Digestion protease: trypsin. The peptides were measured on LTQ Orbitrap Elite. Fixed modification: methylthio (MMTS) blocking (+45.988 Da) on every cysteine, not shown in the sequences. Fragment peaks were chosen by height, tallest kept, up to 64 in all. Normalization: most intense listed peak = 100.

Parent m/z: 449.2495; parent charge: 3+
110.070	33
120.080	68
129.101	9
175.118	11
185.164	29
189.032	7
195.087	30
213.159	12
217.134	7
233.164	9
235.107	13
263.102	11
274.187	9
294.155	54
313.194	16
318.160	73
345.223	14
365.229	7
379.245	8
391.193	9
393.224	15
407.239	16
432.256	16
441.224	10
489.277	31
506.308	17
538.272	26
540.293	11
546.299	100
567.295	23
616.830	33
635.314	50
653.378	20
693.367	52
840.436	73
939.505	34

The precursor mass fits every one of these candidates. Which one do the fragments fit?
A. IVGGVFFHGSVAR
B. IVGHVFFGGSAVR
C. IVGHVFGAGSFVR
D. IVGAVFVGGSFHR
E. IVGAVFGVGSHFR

Choose B, IVGHVFFGGSAVR. Matched ions (b and y): 7 for A, 15 for B, 11 for C, 4 for D and 4 for E.

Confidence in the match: 0.99
Annotated peaks: y1 (175.118); y2 (274.187); y3 (345.223); y4 (432.256); y5 (489.277); y6 (546.299); y7 (693.367); y8 (840.436); y9 (939.505); y11 2+ (567.295); y12 2+ (616.830); b2 (213.159); b4 (407.239); b5 (506.308); b6 (653.378); a2 (185.164); a4 (379.245); int. GH (195.087); int. VGH (294.155); int. VGHV (393.224); int. GHVF (441.224); imm(H) (110.070); imm(F) (120.080)